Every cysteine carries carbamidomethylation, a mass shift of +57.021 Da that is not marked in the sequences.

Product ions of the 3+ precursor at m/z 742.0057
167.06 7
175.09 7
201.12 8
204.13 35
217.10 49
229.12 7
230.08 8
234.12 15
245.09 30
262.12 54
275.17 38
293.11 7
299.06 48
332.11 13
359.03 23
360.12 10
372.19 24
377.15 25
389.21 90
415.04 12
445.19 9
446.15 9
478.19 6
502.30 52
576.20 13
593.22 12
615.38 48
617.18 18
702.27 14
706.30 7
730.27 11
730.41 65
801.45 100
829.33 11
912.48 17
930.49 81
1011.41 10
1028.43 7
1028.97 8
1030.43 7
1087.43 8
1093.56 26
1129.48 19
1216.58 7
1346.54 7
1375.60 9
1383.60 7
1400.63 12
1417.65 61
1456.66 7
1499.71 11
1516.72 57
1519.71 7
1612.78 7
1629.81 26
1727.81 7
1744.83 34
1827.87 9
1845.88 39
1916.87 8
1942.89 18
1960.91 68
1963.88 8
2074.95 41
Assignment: FNDTDIVSNTYEADLINAGK, carrying an aluminium ion in place of three protons (+23.958 Da) at an undetermined site (prob. 0.90)
Organism: Flavobacterium johnsoniae | Measured neutral mass: 2222.995 Da
Annotated peaks:
201.12 int(DL-CO)
204.13 y2
229.12 int(DL)
230.08 int(ND)
234.12 a2
245.09 b2-NH3
262.12 b2
275.17 y3
293.11 int(YE)
360.12 b3-NH3
372.19 y4-NH3
377.15 b3
389.21 y4
478.19 b4
502.30 y5
615.38 y6
617.18 b5
730.41 y7
801.45 y8
829.33 b7
912.48 y9-H2O
930.49 y9
1093.56 y10

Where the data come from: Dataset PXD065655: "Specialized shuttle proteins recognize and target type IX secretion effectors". Source species: Flavobacterium johnsoniae. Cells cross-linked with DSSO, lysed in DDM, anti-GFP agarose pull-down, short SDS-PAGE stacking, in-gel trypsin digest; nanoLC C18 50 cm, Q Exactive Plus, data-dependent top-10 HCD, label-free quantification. Experimental condition: strain: CJ1827 (streptomycin-resistant derivative of ATCC 17061); material: cell lysate; medium: Casitone Yeast Extract (CYE); extract: anti-GFP co-immunoprecipitation after DSSO cross-linking. The protein sample was treated with trypsin for digestion. The spectra were recorded on Q Exactive Plus. The peak lists were processed by MaxQuant, which moves fragments of known charge to their 1+ m/z.